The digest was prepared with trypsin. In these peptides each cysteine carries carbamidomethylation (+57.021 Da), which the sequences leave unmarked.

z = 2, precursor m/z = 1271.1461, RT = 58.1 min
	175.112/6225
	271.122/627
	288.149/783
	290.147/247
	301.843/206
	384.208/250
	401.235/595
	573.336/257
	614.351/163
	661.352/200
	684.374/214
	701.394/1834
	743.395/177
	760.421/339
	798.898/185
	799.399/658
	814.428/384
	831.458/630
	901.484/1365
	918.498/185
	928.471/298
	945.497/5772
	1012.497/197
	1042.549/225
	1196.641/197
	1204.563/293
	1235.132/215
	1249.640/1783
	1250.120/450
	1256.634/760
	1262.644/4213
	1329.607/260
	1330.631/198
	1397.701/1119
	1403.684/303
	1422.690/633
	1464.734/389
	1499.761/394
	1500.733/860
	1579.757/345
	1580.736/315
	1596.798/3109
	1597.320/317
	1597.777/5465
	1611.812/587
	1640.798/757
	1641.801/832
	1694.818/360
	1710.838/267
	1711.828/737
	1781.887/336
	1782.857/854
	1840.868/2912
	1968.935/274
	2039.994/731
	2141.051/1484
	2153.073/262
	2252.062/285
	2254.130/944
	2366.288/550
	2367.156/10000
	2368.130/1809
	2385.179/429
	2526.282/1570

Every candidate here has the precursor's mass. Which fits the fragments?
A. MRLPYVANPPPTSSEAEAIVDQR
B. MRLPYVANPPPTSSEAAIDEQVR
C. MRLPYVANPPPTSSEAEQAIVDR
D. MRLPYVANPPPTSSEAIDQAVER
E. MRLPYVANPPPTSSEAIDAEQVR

MRLPYVANPPPTSSEAEQAIVDR (C). Series b and y, matched ions: 21 for A, 20 for B, 26 for C, 19 for D and 19 for E.

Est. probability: 99%
Explained peaks: 290.147 = y2; 573.336 = y5; 701.394 = y6; 901.484 = y8; 1204.563 = y11; 1499.761 = y14; 1596.798 = y15; 798.898 = y15++; 1710.838 = y16; 1781.887 = y17; 2141.051 = y20; 2254.130 = y21; 288.149 = b2; 401.235 = b3; 661.352 = b5; 760.421 = b6; 831.458 = b7; 945.497 = b8; 1042.549 = b9; 1640.798 = b15; 1711.828 = b16; 1840.868 = b17; 1968.935 = b18; 2039.994 = b19; 2153.073 = b20; 2367.156 = b22; 684.374 = y6-NH3; 1012.497 = y9-H2O; 1579.757 = y15-NH3; 271.122 = b2-NH3; 384.208 = b3-NH3; 743.395 = b6-NH3; 814.428 = b7-NH3; 928.471 = b8-NH3; 1694.818 = b16-NH3; 1262.644 = parent-NH3++; 1641.801 = b15 isotope